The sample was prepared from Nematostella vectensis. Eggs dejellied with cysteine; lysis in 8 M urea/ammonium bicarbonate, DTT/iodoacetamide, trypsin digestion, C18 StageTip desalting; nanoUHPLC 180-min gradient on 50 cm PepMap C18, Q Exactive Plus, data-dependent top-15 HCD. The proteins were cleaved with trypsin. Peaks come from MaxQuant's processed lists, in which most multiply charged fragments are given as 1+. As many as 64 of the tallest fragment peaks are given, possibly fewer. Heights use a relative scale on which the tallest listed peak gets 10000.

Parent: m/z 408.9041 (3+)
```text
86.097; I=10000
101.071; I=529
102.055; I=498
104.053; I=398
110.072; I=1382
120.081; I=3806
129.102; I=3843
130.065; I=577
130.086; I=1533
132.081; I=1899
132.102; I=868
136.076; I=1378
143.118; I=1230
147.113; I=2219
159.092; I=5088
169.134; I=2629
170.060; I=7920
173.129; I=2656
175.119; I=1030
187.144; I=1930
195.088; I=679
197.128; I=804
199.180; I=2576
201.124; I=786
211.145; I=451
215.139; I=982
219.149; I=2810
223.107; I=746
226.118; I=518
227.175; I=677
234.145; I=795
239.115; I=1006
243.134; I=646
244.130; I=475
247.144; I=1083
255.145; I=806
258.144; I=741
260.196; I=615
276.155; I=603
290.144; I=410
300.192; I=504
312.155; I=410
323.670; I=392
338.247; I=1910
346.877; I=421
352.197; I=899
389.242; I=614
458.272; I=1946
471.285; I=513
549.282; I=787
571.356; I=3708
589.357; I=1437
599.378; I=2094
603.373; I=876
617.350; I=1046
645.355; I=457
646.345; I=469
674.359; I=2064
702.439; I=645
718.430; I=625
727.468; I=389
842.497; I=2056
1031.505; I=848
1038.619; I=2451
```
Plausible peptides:
* WPVDKPLLEK	0.99
Formula: C59H93N13O15; Calculated monoisotopic mass: 1223.6914 Da; Mass error: -0.8 ppm; Backbone bonds with an ion: 8 of 9; Protein match: 26S proteasome non-ATPase regulatory subunit 6 (NEMVEDRAFT_v1g195005, A7SZN8); Protein's organism: Nematostella vectensis
Assigned peaks: y1 (147.113); y2 (276.155); y3 (389.242); y5 (599.378); y5++ (300.192); y6 (727.468); y7 (842.497); y8++ (471.285); y9 (1038.619); y9+++ (346.877); y1-H2O (129.102); y1-NH3 (130.086); y2-H2O (258.144); int PVD (312.155); immonium L/I (86.097); immonium E (102.055); immonium W (159.092)